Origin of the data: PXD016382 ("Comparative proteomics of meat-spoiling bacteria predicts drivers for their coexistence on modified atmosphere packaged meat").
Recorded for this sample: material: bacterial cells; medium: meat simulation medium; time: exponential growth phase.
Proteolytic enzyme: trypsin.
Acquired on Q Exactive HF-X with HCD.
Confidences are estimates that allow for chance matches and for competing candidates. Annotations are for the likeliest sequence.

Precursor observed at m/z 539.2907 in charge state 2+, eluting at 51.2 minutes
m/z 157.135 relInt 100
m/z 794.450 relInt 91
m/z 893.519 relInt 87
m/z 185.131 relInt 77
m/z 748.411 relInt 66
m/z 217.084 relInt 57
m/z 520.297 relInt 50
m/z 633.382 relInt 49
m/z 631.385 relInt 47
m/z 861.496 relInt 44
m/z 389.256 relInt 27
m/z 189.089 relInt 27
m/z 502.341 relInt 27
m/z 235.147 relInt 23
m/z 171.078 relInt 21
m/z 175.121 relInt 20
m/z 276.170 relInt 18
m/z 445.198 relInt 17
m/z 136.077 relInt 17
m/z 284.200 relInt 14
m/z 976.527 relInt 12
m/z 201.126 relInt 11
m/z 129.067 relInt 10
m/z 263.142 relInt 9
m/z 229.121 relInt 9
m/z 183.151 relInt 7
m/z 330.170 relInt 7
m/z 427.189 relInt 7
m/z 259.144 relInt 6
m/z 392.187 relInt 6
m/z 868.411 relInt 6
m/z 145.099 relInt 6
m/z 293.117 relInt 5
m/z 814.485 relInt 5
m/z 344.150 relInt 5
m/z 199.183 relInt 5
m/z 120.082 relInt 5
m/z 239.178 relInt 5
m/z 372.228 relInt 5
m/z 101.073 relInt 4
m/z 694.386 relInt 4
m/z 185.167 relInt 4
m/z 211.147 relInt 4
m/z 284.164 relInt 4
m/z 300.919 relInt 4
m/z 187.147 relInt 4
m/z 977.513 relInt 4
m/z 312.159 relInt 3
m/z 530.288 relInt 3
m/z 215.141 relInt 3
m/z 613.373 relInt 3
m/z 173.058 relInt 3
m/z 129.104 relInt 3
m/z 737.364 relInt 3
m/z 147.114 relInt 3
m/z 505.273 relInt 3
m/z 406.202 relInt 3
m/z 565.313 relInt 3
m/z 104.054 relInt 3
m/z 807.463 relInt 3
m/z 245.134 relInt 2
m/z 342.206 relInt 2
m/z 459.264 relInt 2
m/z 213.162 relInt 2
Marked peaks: 175.121 -> y1 +R; 276.170 -> y2 +T; 389.256 -> y3 +L; 520.297 -> y4 +M; 633.382 -> y5 +I; 748.411 -> y6 +D; 861.496 -> y7 +L; 976.527 -> y8 +D; 217.084 -> b2 +TD; 330.170 -> b3 +L; 445.198 -> b4 +D; 259.144 -> y2-NH3; 372.228 -> y3-NH3; 312.159 -> b3-H2O; 427.189 -> b4-H2O; 189.089 -> a2; 530.288 -> prec-H2O++; 342.206 -> internal LDI; 344.150 -> internal DLD; 104.054 -> M immonium
What it could be:
* TDLDIMLTR (confident, 99%)
PTMs: none
Molecular formula: C45H80N12O16S
Theoretical neutral mass: 1076.5536 Da
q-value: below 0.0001
Neutral mass: 1076.567 Da
Residues whose order the peaks leave open: none
Apparently also in the isolation window: AIVYELITR, 2+, precursor 539.33. Ions: 185.131 -> b2; 284.200 -> b3; 502.341 -> y4; 631.385 -> y5; 794.450 -> y6; 893.519 -> y7